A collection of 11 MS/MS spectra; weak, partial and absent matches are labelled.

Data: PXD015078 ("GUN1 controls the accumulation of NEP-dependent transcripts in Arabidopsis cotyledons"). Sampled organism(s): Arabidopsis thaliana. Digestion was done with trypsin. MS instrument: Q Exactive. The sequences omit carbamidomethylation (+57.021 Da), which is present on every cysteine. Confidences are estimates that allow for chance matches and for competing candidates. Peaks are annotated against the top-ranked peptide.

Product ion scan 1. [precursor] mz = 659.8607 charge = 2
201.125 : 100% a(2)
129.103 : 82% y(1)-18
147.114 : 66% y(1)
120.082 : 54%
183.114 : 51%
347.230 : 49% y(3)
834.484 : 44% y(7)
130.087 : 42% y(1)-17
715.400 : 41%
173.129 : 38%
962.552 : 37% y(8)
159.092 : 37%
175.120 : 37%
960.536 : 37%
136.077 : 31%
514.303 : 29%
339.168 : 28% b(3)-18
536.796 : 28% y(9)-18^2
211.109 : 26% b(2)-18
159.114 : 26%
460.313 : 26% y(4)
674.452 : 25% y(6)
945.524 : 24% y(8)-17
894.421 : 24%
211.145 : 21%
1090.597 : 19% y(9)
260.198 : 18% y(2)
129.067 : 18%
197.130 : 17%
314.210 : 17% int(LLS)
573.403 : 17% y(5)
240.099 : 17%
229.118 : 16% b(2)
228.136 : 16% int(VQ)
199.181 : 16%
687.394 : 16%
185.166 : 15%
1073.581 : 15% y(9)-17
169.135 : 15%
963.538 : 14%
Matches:
1. EVQQCTLLSIK - 0.99

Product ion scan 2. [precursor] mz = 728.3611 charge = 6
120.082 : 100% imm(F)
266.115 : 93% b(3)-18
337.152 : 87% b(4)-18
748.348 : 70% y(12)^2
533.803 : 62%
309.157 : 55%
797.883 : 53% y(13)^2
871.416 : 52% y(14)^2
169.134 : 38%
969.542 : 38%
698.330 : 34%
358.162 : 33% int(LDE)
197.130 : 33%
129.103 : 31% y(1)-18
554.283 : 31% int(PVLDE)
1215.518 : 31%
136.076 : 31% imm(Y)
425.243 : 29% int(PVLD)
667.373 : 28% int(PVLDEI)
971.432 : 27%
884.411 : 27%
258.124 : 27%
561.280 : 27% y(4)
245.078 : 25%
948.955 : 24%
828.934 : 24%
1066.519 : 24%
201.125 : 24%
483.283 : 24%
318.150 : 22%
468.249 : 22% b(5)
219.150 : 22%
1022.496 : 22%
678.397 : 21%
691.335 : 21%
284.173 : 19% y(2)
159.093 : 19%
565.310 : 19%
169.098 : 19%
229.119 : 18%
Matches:
1. EGPALPVLDEIVADEKNHGTYDFIFVDADKDNYINYHK - 0.60

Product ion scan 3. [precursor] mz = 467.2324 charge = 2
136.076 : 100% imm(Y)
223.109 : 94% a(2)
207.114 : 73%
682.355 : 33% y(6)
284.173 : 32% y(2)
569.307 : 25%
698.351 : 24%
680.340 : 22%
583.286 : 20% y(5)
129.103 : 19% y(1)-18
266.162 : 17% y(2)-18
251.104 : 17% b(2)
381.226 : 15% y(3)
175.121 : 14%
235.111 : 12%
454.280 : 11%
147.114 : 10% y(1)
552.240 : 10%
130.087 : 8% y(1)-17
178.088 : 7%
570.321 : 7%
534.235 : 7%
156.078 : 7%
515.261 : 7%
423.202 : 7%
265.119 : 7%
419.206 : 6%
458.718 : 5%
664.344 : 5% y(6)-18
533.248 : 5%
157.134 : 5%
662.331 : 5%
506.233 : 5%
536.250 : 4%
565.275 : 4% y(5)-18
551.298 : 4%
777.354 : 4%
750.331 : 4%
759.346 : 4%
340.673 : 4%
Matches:
1. SYVDSPHK as its M+1 isotope - 0.85

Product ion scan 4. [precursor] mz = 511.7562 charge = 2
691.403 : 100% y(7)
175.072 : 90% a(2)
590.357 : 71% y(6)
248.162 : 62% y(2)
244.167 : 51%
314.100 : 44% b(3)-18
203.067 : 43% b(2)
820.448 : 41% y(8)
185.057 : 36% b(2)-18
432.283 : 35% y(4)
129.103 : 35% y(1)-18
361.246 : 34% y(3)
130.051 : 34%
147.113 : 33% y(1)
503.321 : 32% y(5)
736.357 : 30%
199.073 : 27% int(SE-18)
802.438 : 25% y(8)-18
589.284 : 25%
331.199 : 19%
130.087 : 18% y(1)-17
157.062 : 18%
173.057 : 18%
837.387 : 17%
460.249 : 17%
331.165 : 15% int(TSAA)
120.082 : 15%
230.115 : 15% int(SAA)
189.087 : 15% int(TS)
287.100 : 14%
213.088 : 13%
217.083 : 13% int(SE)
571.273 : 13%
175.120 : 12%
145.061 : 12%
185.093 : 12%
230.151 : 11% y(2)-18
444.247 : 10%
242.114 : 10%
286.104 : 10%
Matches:
1. DSETSAALTK - 0.99

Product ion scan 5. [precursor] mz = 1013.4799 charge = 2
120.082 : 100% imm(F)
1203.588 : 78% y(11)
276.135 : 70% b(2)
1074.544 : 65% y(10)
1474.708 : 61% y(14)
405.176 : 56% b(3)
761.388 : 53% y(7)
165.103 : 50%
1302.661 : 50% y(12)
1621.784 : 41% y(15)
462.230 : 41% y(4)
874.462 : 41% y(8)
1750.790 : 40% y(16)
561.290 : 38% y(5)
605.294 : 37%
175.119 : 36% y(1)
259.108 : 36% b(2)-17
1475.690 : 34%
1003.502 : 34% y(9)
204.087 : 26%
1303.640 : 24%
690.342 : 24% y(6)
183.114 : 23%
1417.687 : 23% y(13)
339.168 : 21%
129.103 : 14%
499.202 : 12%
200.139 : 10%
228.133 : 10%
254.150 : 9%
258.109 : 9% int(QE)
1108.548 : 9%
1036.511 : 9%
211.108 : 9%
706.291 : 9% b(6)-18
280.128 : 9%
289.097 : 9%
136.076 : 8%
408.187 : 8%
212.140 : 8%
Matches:
1. FQEFGDVEAEIAEVGTER - 0.99

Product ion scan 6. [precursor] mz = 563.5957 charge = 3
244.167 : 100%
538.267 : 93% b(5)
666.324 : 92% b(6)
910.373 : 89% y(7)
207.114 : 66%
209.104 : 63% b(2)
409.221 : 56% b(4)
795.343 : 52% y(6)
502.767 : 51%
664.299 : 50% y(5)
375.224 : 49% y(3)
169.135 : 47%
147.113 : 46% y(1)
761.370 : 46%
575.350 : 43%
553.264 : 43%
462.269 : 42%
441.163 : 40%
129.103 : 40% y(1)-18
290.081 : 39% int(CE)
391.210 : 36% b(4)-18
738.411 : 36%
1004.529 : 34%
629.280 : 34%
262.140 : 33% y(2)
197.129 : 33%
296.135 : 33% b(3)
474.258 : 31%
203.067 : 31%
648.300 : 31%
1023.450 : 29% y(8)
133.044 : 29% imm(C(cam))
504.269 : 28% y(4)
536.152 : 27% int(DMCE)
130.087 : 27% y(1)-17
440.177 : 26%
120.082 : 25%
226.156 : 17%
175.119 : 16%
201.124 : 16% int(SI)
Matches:
1. HASIEQIDMCEIDK - 0.99

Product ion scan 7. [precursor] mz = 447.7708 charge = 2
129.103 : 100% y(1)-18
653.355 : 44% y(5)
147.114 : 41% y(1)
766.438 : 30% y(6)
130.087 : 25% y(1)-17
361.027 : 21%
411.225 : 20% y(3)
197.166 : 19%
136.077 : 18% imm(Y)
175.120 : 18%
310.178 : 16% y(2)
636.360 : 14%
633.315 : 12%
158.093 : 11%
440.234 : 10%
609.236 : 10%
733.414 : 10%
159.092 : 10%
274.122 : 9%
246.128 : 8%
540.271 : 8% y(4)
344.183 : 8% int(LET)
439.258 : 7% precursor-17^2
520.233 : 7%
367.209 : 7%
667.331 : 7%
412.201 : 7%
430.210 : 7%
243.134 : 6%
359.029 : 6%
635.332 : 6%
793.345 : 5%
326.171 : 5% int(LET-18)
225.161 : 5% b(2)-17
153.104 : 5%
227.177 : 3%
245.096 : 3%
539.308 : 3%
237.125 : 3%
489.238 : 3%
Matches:
1. KILETYK - 0.99

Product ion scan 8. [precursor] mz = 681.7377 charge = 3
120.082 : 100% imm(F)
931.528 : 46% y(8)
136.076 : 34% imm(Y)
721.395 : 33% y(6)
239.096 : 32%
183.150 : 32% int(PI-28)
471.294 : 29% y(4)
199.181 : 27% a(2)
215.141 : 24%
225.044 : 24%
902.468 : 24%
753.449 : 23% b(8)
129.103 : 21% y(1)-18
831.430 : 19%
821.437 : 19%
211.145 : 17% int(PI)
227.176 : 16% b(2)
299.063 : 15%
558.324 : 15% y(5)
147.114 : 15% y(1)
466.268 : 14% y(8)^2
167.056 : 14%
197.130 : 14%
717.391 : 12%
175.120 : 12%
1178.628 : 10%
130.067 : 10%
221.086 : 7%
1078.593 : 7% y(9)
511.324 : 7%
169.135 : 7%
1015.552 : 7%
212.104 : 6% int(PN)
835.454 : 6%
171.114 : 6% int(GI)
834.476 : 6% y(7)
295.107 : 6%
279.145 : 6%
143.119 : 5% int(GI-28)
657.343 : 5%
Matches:
1. IIAGIGVEIVFPIYSPNIK - 0.99

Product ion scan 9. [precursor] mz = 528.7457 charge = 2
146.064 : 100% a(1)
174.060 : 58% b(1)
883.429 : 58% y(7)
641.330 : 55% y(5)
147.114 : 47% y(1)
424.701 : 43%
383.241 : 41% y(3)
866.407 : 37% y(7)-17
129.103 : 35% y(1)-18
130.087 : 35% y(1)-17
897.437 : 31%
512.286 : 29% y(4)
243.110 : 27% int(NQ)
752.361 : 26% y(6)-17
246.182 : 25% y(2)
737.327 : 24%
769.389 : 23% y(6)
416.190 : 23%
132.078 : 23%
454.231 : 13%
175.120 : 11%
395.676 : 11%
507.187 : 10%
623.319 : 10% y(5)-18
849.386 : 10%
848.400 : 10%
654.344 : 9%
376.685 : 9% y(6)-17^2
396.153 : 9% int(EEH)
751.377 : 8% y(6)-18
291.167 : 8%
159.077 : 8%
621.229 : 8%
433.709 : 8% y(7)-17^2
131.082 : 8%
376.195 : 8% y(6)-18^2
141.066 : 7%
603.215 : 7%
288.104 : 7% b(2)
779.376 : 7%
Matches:
1. [+42.0106]-MNQEEHVK - 0.99

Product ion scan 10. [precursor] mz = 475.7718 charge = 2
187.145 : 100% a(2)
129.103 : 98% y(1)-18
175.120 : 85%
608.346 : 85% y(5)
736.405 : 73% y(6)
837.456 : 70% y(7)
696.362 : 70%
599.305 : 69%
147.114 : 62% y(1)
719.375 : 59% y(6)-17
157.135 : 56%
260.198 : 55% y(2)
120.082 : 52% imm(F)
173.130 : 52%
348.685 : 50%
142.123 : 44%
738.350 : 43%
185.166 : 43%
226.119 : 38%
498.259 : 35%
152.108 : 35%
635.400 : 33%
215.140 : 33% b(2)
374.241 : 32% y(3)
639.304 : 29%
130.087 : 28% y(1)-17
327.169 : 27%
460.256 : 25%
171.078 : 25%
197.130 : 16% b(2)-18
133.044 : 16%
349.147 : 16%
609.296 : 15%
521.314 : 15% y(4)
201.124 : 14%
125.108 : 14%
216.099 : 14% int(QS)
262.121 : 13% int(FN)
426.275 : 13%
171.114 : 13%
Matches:
1. LTQSFNLK - 0.99

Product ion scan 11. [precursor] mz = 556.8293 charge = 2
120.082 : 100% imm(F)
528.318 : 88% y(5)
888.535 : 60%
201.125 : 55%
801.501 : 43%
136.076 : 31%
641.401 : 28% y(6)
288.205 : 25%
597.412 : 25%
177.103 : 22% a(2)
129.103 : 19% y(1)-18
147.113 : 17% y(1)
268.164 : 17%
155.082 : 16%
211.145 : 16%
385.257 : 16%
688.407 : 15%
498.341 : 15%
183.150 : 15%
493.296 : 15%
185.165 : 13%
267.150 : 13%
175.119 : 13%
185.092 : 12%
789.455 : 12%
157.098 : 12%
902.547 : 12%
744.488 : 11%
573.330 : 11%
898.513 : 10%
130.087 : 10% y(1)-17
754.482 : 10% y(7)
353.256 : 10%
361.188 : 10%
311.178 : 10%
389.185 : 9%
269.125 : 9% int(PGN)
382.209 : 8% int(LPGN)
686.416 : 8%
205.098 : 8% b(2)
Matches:
1. GFGPLLPGNLK - 0.99